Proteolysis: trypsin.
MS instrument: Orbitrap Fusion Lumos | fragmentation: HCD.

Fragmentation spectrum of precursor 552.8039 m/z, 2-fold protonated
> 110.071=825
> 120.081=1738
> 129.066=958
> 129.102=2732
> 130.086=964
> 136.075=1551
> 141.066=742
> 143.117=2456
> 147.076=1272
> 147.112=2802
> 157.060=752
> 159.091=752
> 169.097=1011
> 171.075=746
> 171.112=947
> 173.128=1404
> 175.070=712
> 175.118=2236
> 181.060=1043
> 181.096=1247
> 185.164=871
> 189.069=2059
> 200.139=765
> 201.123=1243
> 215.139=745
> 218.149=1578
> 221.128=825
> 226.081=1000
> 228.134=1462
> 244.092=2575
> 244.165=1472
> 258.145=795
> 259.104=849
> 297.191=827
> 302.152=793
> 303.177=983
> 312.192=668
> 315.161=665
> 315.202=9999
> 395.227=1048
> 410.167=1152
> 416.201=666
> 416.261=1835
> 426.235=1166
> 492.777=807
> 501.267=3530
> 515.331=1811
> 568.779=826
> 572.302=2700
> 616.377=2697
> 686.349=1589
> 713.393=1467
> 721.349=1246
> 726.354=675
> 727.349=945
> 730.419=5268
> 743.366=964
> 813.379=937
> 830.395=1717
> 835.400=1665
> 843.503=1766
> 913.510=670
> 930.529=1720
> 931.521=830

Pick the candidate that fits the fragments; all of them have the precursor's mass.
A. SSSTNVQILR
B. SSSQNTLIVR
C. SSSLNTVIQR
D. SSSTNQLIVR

The answer is C. Number of matched b and y ions: 4 for A, 4 for B, 9 for C and 4 for D.

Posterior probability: 0.99
Labelled peaks: y1 +R (175.118), y2 +Q (303.177), y3 +I (416.261), y4 +V (515.331), y5 +T (616.377), y6 +N (730.419), y7 +L (843.503), y8 +S (930.529), b2 +SS (175.070), y6-NH3 (713.393), y8-NH3 (913.510), b2-H2O (157.060), b3-H2O (244.092), a2 (147.076)